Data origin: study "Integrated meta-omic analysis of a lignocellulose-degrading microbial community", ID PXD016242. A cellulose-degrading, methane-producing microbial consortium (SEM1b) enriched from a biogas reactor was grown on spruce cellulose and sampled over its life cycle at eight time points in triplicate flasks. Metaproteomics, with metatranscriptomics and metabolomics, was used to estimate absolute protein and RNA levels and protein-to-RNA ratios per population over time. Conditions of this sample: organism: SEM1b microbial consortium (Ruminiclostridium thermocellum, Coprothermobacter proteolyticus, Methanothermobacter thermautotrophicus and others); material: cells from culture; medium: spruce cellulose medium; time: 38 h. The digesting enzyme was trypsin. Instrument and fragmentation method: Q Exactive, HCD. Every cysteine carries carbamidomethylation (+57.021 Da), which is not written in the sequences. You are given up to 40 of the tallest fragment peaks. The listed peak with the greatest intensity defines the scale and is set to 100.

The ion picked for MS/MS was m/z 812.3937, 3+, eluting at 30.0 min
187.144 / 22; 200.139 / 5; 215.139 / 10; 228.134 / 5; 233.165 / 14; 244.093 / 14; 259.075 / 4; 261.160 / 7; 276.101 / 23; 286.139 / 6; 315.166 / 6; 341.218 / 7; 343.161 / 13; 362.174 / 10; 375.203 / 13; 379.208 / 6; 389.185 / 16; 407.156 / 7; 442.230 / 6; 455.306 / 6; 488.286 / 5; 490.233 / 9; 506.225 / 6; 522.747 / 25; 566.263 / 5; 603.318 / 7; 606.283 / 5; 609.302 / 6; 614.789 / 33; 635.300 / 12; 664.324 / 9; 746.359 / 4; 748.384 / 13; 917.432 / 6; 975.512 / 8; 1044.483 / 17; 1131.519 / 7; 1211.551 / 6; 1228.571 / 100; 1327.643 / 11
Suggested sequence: TIM(+15.99)QLYGGEVVPSPSNHTEFGR, near certain, 99%
Calculated monoisotopic mass: 2434.1587 Da | Precursor error: +0.2 ppm | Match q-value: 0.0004 | Source protein: Tryptophan synthase beta chain 2 (trpB2, O27520) | Residues: 170-191 | Protein's organism: Methanothermobacter thermautotrophicus | Order not shown by the fragments: T1-I2, Y6-V10, P14-N16, T18-E19, F20-R22
Peaks accounted for:
a2: 187.14
b2: 215.14
internal GGE: 244.09
internal M(+15.99)Q: 276.10
internal GEV: 286.14
internal GGEV: 343.16
b3: 362.17
y3: 379.21
internal IM(+15.99)Q: 389.19
internal YGGE: 407.16
b4: 490.23
y9++: 522.75
y10++: 566.26
b5: 603.32
y5: 609.30
y11++: 614.79
y12++: 664.32
y6: 746.36
y9: 1044.48
y10: 1131.52
y11-NH3: 1211.55
y11: 1228.57
y12: 1327.64